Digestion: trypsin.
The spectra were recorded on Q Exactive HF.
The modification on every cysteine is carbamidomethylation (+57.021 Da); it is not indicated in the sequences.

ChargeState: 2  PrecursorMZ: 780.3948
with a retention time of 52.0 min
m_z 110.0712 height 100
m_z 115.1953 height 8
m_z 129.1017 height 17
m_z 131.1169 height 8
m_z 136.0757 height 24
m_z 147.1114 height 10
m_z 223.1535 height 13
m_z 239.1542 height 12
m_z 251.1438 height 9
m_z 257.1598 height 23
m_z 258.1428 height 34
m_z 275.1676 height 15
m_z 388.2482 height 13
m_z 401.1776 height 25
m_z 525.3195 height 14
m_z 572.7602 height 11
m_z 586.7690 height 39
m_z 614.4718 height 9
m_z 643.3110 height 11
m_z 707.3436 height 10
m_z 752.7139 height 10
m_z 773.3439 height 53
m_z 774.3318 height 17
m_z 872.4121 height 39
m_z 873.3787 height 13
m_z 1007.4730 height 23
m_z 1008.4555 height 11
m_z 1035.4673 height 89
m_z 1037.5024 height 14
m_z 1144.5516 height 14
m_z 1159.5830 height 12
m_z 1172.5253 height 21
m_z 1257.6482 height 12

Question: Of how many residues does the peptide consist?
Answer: Peptide length = 13 residues.

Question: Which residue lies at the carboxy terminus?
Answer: Lysine (K)

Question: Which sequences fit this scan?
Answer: REDGSLDVYHIQK
Certainty: confident

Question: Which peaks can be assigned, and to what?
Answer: imm(H) 110.0712 | y1-H2O 129.1017 | imm(Y) 136.0757 | y1 147.1114 | y2-H2O 257.1598 | y2-NH3 258.1428 | y2 275.1676 | y3 388.2482 | b3 401.1776 | y4 525.3195 | b10^2+ 586.7690 | b11^2+ 643.3110 | b12^2+ 707.3436 | b7 773.3439 | b8 872.4121 | a9 1007.4730 | b9 1035.4673 | b10 1172.5253

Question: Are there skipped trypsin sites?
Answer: Yes, 1; the enzyme did not cut after R1.

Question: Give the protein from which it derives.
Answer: DNA-directed RNA polymerase subunit beta (rpoB, Q04IK6, Streptococcus pneumoniae), residues 698 to 710.

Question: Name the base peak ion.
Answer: For m/z 110.0712, the assignment is imm(H): the immonium ion of histidine.